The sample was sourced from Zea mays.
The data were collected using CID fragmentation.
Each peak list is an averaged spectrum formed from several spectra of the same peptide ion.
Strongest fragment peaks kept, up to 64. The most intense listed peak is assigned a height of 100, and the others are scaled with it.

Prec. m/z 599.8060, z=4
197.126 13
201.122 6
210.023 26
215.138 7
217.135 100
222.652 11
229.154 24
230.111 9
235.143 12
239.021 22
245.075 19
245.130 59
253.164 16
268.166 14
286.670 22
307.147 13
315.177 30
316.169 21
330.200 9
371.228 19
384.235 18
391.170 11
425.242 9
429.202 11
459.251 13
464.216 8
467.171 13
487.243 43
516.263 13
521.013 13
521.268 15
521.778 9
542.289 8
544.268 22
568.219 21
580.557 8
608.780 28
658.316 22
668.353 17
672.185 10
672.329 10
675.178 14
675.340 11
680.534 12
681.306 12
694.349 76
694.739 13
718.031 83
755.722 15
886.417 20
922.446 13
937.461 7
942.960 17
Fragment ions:
y2: 307.147
y3: 467.171
y4: 568.219
y5: 681.306
y8: 937.461
y11²⁺: 672.329
y15²⁺: 886.417
y16²⁺: 942.960
y18³⁺: 694.349
y18⁴⁺: 521.013
y19³⁺: 718.031
y20³⁺: 755.722
b2: 245.130
b3: 316.169
a2: 217.135
int PV: 197.126
int IT: 215.138
int DE: 245.075
int APV: 268.166
int PVID: 425.242
int DELA: 429.202
y18⁴⁺ 13C: 521.268
Candidates:
1) MIAPVIDELAKDYAGKITC[Carbamidomethyl]C[Carbamidomethyl]K (firm, 99%)
Modifications: carbamidomethylation on C19 and carbamidomethylation on C20
Theoretical neutral mass: 2395.1950 Da
Share of listed intensity explained: 53%
Bond coverage: 11 of 20
From protein: Thioredoxin M-type, chloroplastic (TRM1, Q41864)
Residues: 94-114